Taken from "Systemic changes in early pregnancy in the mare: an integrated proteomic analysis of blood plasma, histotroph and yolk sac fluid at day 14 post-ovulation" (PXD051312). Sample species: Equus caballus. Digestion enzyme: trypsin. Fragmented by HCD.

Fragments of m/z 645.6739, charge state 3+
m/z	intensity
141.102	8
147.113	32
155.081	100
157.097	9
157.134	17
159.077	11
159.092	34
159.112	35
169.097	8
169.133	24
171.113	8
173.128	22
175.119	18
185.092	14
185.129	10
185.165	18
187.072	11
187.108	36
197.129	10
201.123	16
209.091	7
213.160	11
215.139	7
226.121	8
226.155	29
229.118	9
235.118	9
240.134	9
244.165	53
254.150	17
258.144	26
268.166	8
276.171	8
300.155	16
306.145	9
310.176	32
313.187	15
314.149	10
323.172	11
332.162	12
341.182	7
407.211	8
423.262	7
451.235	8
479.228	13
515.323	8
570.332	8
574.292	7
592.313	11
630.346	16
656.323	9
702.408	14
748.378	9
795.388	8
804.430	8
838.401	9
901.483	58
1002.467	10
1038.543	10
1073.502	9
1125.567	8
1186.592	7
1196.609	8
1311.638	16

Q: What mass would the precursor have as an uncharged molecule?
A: Take the m/z, subtract 1.00728, multiply what remains by 3, and you get 1934.000 Da.

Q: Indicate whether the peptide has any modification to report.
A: No reportable modification.

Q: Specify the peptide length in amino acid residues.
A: It contains 18 residues.

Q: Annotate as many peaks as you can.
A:
147.113  y1 +K
310.176  y2 +Y
423.262  y3 +L
570.332  y4 +F
804.430  y6 +SF
901.483  y7 +P
1038.543  y8 +H
1125.567  y9 +S
1196.609  y10 +A
1311.638  y11 +D
656.323  y11++
748.378  y13++ +AI
155.081  b2 +GP
254.150  b3 +V
341.182  b4 +S
323.172  b4-H2O
226.155  a3
313.187  a4
240.134  internal SVA-H2O
258.144  internal SVA
300.155  internal AID
314.149  internal PSF-H2O
332.162  internal PSF
479.228  internal PSFF
592.313  internal PSFFL

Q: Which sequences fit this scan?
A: GPVSVAIDASHPSFFLYK - very high, 99%

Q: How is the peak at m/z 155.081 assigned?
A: m/z 155.081 corresponds to b2, i.e. the first 2 residues (GP), charge 1+.